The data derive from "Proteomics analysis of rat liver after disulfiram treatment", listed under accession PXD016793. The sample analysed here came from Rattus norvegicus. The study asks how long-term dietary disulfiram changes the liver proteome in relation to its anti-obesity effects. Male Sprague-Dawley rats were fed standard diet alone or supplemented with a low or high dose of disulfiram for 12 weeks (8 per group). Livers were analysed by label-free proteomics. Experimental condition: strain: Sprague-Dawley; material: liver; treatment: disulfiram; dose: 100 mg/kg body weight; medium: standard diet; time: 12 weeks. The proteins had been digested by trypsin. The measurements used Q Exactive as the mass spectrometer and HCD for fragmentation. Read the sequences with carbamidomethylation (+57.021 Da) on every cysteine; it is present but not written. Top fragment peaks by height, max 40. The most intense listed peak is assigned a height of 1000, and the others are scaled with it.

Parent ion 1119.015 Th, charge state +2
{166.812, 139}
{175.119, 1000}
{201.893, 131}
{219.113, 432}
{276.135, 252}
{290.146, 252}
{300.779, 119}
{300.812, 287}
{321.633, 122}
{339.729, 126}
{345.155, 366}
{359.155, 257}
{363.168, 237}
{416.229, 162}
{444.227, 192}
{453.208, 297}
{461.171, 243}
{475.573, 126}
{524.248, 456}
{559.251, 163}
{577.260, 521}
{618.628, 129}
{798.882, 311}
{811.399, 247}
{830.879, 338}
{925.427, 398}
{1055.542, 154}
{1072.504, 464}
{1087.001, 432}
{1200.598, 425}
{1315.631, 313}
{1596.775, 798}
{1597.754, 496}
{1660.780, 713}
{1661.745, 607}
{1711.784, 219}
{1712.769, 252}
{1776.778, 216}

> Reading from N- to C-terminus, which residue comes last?
The residue is arginine (R).

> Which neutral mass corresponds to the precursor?
2236.015 Da, calculated as (m/z − 1.00728) × 2.

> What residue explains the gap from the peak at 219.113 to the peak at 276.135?
A residue mass of 57.021, that of glycine (G), matches the observed gap of 57.022.

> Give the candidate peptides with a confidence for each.
FAGSVDPTM(ox)DKFNSSIAYDR
Match probability: 99%

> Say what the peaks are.
y(1) = 175.12; y(2) = 290.15; y(3) = 453.21; y(4) = 524.25; y(7) = 811.40; y(8) = 925.43; y(9) = 1072.50; y(10) = 1200.60; y(11) = 1315.63; y(14) = 1660.78; y(14)++ = 830.88; b(2) = 219.11; b(3) = 276.14; b(4) = 363.17; b(6) = 577.26; y(14)-CH4SO = 1596.78; y(14)-CH4SO++ = 798.88; y(15)-CH4SO = 1711.78; b(4)-H2O = 345.16; b(5)-H2O = 444.23; b(6)-H2O = 559.25; GSVD internal = 359.16; DPTM(ox) internal = 461.17

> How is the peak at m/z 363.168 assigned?
The m/z 363.168 peak is b(4), meaning the first 4 residues (FAGS), charge 1+.